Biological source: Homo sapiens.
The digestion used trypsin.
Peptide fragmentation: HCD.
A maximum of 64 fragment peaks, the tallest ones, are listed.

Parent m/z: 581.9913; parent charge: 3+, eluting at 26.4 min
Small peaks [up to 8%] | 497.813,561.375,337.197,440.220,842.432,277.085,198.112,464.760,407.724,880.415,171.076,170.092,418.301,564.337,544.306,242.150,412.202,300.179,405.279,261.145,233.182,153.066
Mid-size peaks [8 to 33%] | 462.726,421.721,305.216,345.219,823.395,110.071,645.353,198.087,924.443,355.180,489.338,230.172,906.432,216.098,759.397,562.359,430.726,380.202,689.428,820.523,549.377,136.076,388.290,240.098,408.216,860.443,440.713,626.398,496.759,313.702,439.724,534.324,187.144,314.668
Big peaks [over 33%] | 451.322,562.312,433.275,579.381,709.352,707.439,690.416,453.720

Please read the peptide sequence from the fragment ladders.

Taking the precursor at m/z 581.9913 with its charge of 3+, we get a neutral mass of 1742.952 Da.

y ladder from the C-terminus, baseline water + proton = 19.018:
y1 451.322: +432.304 = K(+304.21)
y2 579.381: +128.059 = Q
y3 707.439: +128.058 = Q
y4 820.523: +113.084 = L/I
MH+ - last y ion: 923.44 = unidentified residues

b series, N-terminal end first, starting from the mass of a proton (1.007):
b1 433.275: +432.268 = Q with the terminal +304.21
b2 562.312: +129.037 = E
b3 709.352: +147.040 = M(+15.99)
b4 823.395: +114.043 = N
b5 924.443: +101.048 = T

The peptide assignment is (tmtpro)-QEM(ox)NTLQQK(tmtpro), for which the calculated mass is 1742.948 Da. Caveat: nothing in these steps tells L from I.

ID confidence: 0.99
Fragment annotation: 451.322 = y1, 579.381 = y2, 707.439 = y3, 820.523 = y4, 433.275 = b1, 562.312 = b2, 709.352 = b3, 823.395 = b4, 924.443 = b5, 562.359 = y2-NH3, 689.428 = y3-H2O, 690.416 = y3-NH3, 544.306 = b2-H2O, 645.353 = b3-CH4SO, 759.397 = b4-CH4SO, 860.443 = b5-CH4SO, 906.432 = b5-H2O, 405.279 = a1, 534.324 = a2, 198.087 = internal NT-H2O, 216.098 = internal NT, 242.150 = internal LQ, 277.085 = internal EM(ox), 305.216 = tag ion